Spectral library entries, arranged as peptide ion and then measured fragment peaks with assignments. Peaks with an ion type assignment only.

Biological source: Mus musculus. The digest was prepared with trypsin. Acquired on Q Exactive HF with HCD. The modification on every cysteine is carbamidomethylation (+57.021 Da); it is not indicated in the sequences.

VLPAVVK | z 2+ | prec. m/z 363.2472
185.164  100 = a2
268.164  86 = int(PAV)
169.096  79 = int(PA)
513.337  67 = y5
246.180  31 = y2
147.112  26 = y1
257.172  24 = y5^2
129.102  22 = y1-H2O
141.102  19 = int(PA-CO)
367.233  19 = int(PAVV)
416.285  18 = y4
345.248  16 = y3
130.086  16 = y1-NH3
213.159  16 = b2
171.148  5 = int(VV-CO)
171.112  4 = int(AV)
228.170  4 = y2-H2O
626.418  3 = y6
211.143  3 = int(LP)
183.149  3 = int(LP-CO)
143.117  3 = int(AV-CO)
199.143  3 = int(VV)
381.246  1 = b4
Reliability: secure

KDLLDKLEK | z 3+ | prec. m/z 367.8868
129.102  100 = y1-H2O
201.123  88 = int(DL-CO)
147.112  40 = y1
130.086  35 = y1-NH3
227.101  32 = b2-NH3
389.238  30 = y3
258.144  30 = y2-H2O
357.212  26 = b3
226.118  26 = b2-H2O
340.185  26 = b3-NH3
244.128  25 = b2
632.359  23 = y5
229.117  21 = int(DL)
745.442  20 = y6
276.154  19 = y2
339.202  16 = b3-H2O
517.333  14 = y4
470.297  13 = b4
215.138  11 = int(LE-CO)
568.298  10 = b5-NH3
452.287  8 = b4-H2O
243.133  7 = int(LE)
362.211  7 = precursor-NH3^3
250.656  6 = y4-NH3^2
486.256  6 = int(DKLE)
373.227  5 = y6^2
487.277  4 = y8^2
442.302  4 = a4
Reliability: secure

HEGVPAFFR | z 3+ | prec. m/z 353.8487
423.197  100 = b4
120.081  82 = immonium F
469.254  67 = y3
540.291  64 = y4
267.108  57 = b2
395.202  50 = a4
324.129  50 = b3
306.119  48 = b3-H2O
175.118  46 = y1
322.186  35 = y2
305.159  25 = y2-NH3
141.102  22 = int(PA-CO)
267.147  15 = int(FF-CO)
637.341  14 = y5
239.113  13 = a2
249.098  13 = b2-H2O
158.092  13 = y1-NH3
169.096  11 = int(PA)
262.136  11 = y4-NH3^2
452.228  7 = y3-NH3
219.112  5 = int(AF)
191.117  5 = int(AF-CO)
319.176  5 = y5^2
295.142  5 = int(FF)
591.286  4 = b6
316.164  3 = int(PAF)
405.188  1 = b4-H2O
157.108  1 = y1-H2O
523.264  1 = y4-NH3
563.292  1 = a6
Reliability: secure

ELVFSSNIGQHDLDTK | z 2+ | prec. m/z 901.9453
120.080  100 = immonium F
243.133  88 = b2
129.102  72 = y1-H2O
215.138  63 = a2
147.112  34 = y1
130.086  29 = y1-NH3
248.159  28 = y2
913.425  28 = y8
342.199  15 = b3
1314.613  13 = y12
1140.555  12 = y10
1461.681  11 = y13
201.123  11 = int(DL-CO)
229.118  11 = int(DL)
728.357  9 = y6
1026.493  8 = y9
230.150  7 = y2-H2O
363.179  6 = y3
Reliability: secure